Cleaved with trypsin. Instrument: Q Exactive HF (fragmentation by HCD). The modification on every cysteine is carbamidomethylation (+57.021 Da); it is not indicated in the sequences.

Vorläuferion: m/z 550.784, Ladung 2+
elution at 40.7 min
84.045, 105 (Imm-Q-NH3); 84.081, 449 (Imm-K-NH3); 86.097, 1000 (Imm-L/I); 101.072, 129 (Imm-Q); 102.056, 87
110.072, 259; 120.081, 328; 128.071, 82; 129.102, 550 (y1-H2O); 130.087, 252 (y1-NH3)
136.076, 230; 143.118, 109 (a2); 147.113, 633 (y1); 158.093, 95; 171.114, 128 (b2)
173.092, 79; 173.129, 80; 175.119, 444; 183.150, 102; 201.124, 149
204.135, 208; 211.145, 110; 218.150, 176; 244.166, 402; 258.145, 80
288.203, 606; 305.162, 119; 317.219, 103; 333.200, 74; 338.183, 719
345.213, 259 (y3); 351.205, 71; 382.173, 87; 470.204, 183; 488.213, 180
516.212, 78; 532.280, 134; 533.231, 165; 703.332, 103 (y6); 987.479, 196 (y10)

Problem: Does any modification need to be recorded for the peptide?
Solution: No, nothing to report.

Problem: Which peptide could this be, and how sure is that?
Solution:
1) IGGGIDQDPTK 99%